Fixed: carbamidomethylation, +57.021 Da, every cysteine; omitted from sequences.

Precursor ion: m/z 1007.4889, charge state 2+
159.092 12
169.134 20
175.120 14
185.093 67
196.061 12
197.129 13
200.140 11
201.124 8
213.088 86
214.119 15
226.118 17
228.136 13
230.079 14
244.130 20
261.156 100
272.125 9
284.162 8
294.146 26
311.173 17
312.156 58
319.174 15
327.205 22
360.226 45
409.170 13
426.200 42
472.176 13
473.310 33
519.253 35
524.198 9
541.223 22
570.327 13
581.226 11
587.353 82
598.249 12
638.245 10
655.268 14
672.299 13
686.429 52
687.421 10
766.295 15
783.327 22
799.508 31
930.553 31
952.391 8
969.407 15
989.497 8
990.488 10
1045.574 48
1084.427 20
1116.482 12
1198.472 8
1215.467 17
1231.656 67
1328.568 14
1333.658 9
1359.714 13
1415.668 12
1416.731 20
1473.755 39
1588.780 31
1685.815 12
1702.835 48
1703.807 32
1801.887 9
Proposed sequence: DPVNDGGQWDMLVNLVNK
Match confidence: almost certain
Other candidates: none
Mods: none | Chemical formula: C87H136N24O29S | Theoretical neutral mass: 2012.9626 Da | Precursor error: +0.3 ppm | Share of listed intensity explained: 85% | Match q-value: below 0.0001 | Precursor neutral mass: 2012.963 Da | Order not fixed by the main ion series: D1-P2, N17-K18
Interpreted peaks: 159.092 -> imm. W; 169.134 -> internal PV-CO; 185.093 -> a(2); 197.129 -> internal PV; 200.140 -> internal NL-CO; 213.088 -> b(2); 214.119 -> internal VN; 228.136 -> internal NL; 230.079 -> internal ND; 244.130 -> y(2)-NH3; 261.156 -> y(2); 284.162 -> a(3); 294.146 -> b(3)-H2O; 311.173 -> internal PVN; 312.156 -> b(3); 327.205 -> internal LVN; 360.226 -> y(3); 409.170 -> b(4)-NH3; 426.200 -> b(4); 473.310 -> y(4); 524.198 -> b(5)-NH3; 541.223 -> b(5); 570.327 -> y(5)-NH3; 581.226 -> b(6)-NH3; 587.353 -> y(5); 598.249 -> b(6); 638.245 -> b(7)-NH3; 655.268 -> b(7); 686.429 -> y(6); 766.295 -> b(8)-NH3; 783.327 -> b(8); 799.508 -> y(7); 930.553 -> y(8); 952.391 -> b(9)-NH3; 969.407 -> b(9); 1045.574 -> y(9); 1084.427 -> b(10); 1215.467 -> b(11); 1231.656 -> y(10); 1328.568 -> b(12); 1359.714 -> y(11); 1416.731 -> y(12); 1473.755 -> y(13); 1588.780 -> y(14); 1685.815 -> y(15)-NH3; 1702.835 -> y(15); 1801.887 -> y(16)

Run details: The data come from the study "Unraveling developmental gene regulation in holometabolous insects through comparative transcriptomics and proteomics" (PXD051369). Sample organism: Bombyx mori. Conditions of this sample: material: whole animal; time: pupa, day 3 post-pupation; stage: pupa. Digested with trypsin. Instrument used: Orbitrap Exploris 480. Fragmentation used: HCD.